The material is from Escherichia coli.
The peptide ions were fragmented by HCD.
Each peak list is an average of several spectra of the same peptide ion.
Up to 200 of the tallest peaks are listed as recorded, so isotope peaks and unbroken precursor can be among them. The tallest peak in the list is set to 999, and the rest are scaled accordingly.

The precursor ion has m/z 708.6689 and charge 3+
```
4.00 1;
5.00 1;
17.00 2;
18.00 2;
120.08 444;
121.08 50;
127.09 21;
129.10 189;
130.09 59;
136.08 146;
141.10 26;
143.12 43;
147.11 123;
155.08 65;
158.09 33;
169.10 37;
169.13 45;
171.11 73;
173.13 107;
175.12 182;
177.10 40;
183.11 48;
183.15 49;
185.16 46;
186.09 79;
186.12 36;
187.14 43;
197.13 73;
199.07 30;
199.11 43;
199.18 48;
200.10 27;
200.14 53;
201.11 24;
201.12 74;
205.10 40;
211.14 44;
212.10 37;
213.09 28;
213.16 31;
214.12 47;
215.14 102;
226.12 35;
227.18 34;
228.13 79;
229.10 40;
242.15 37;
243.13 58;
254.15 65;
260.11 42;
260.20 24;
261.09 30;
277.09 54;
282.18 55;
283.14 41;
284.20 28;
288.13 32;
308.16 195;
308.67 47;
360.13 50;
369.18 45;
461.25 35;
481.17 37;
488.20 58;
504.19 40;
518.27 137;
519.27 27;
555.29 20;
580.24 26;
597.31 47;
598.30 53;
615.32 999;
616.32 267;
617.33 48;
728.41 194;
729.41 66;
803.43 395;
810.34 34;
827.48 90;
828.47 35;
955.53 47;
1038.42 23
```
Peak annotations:
175.12,y1+ +R
461.25,y5+
518.27,y6+ +G
615.32,y7+ +P
308.16,y7++
728.41,y8+ +I
827.48,y9+ +V
955.53,y10+ +Q
205.10,b2+ +GF
481.17,b4+ +M[Oxidation]E
580.24,b5+ +V
810.34,b7+ +ET
1038.42,b9+ +PM
158.09,y1-NH3+
597.31,y7-H2O+
598.30,y7-NH3+
288.13,b3-CH4SO+
177.10,a2+
127.09,internal PG-CO
155.08,internal PG
171.11,internal TP-CO
183.15,internal IP-CO
185.16,internal VI-CO
186.09,internal GGA
199.11,internal TP
200.14,internal QV-CO
201.11,internal PM-CO
211.14,internal IP
212.10,internal PGG
213.16,internal VI
228.13,internal QV
229.10,internal PM
260.11,internal MQ
277.09,internal M[Oxidation]E
283.14,internal PGGA
488.20,internal PMMQ
120.08,Imm-F
121.08,Imm-F isotope
308.67,y7++ isotope
519.27,y6+ isotope
616.32,y7+ isotope
617.33,y7+ 2nd isotope
729.41,y8+ isotope
828.47,y9+ isotope
Top hit: GFM[Oxidation]EVETPMMQVIPGGASAR 0.98
Mods: oxidation on M3
Theoretical neutral mass: 2122.9850 Da
Explained intensity: 65%
Protein: Lysine--tRNA ligase, heat inducible (lysU, P0A8N5)
Taxon: Escherichia coli
Order not fixed by the main ion series: G1-F2, M3-E4, E6-T7, P8-M9, G16-A19